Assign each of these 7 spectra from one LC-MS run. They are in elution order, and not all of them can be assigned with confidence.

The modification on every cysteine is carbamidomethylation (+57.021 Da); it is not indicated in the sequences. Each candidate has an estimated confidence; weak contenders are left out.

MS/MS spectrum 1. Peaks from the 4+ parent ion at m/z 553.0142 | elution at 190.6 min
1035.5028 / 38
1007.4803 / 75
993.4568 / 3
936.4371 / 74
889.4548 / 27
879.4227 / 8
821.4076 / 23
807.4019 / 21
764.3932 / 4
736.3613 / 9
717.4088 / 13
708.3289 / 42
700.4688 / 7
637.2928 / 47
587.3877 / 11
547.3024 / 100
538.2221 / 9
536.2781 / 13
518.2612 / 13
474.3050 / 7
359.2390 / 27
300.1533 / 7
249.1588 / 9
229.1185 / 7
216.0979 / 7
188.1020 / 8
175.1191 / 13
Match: RGTVGGQEDMIEDLALDM[+15.9949]SR [0.35]; DVSEQTAAASDETAASSVELAR picked at isotope +1 [0.05]
The evidence is split between these peptides.
Fragment assignments for the first candidate: 175.1191 [y1], 300.1533 [internal-DLA], 637.2928 [y5], 708.3289 [y6], 821.4076 [y7], 936.4371 [y8]

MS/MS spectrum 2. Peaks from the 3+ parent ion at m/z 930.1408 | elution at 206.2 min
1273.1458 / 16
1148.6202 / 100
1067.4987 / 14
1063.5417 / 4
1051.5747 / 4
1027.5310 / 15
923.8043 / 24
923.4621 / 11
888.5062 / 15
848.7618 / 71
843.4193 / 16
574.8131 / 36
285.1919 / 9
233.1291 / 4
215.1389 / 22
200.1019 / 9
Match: AAGLTYQDMGKVEYLPYAESVELIK [0.35]
Fragment assignments: 200.1019 [b3], 215.1389 [internal-LT], 285.1919 [internal-GKV], 574.8131 [y10(2+)], 888.5062 [y8], 1051.5747 [y9], 1148.6202 [y10]

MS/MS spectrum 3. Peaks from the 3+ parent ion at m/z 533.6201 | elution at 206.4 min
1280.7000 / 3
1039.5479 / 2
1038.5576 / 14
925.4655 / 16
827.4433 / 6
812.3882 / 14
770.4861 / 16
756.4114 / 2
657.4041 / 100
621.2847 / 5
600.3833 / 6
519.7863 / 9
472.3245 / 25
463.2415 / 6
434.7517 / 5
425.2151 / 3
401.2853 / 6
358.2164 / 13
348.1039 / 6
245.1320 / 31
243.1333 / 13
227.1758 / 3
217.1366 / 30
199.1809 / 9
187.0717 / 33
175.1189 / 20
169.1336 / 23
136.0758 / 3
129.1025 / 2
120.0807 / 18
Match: GDRVTPGEILIEIEG picked at isotope +1 [0.80]
Fragment assignments: 187.0717 [y2-H2O], 463.2415 [b9(2+)], 519.7863 [b10(2+)], 812.3882 [b8], 925.4655 [b9], 1038.5576 [b10], 1280.7000 [b12]

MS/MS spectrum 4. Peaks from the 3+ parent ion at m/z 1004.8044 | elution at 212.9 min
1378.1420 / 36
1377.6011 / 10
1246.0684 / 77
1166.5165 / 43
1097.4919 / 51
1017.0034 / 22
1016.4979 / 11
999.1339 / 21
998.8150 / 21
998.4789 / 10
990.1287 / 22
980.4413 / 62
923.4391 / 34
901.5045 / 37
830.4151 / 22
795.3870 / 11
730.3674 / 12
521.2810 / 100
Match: TRPMRIEEFAVEEAWWGSEADGFAAR picked at isotope +1 [0.40]
Fragment assignments: 521.2810 [y5], 730.3674 [b12(2+)], 830.4151 [b14(2+)], 923.4391 [y9], 980.4413 [y10], 998.4789 [p-H2O(3+)], 998.8150 [p-NH3(3+)], 1016.4979 [b16(2+)], 1017.0034 [b16(2+) 13C], 1166.5165 [y11], 1246.0684 [b21(2+)]

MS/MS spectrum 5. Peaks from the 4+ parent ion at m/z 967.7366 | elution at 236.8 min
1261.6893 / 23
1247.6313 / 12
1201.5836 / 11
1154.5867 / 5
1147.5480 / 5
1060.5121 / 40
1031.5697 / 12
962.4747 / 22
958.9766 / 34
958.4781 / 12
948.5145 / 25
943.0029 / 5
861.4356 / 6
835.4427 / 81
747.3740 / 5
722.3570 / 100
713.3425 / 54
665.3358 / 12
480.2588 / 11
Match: QTHLMLAELGIDRQDPDWPALSMGNQILGGGAFGTR picked at isotope +2 [0.60]
Fragment assignments: 480.2588 [b4], 665.3358 [y7], 722.3570 [y8], 835.4427 [y9], 861.4356 [b15(2+)], 948.5145 [y10], 958.4781 [b17-H2O(2+)], 958.9766 [b17-H2O(2+) 13C], 1060.5121 [b18(2+)]

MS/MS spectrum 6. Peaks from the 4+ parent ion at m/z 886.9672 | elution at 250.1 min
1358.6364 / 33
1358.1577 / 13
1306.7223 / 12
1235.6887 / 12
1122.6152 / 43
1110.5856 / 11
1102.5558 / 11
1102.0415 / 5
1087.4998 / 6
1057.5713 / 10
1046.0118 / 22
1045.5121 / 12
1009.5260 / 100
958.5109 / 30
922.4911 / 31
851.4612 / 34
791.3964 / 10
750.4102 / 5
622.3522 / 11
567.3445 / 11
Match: LTGTGSCVFGAFPSKAEADKVLALLSATQTGFVAK picked at isotope +2 [0.90]
Fragment assignments: 622.3522 [y6], 750.4102 [y7], 791.3964 [b16(2+)], 851.4612 [y8], 922.4911 [y9], 1009.5260 [y10], 1057.5713 [y31(3+)], 1122.6152 [y11], 1235.6887 [y12], 1306.7223 [y13]

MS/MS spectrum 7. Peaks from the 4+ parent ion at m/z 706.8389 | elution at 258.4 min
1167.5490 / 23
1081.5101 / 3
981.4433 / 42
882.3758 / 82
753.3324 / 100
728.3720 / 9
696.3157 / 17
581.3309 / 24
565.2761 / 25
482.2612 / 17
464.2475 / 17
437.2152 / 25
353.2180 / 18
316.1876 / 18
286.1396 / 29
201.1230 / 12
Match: EGVITVEEGSGLENELSVVEGMQFDR picked at isotope +1 [0.85]
Fragment assignments: 201.1230 [internal-TV], 286.1396 [b3], 437.2152 [y3], 482.2612 [b5-H2O], 565.2761 [y4], 581.3309 [b6-H2O], 696.3157 [y5], 728.3720 [b7], 753.3324 [y6], 882.3758 [y7], 981.4433 [y8], 1167.5490 [y10]

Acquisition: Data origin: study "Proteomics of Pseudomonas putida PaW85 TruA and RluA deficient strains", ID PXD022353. Sample origin: Pseudomonas putida KT2440. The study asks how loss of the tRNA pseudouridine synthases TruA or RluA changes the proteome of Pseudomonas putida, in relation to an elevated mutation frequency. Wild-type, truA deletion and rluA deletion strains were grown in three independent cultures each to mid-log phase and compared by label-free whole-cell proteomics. Experimental condition: strain: PaW85 (KT2440 isogenic); material: whole cells; genotype: truA deletion; medium: M9 glucose + casamino acids; time: mid-log phase. Cleavage enzyme: trypsin. Instrument for these spectra: LTQ Orbitrap XL.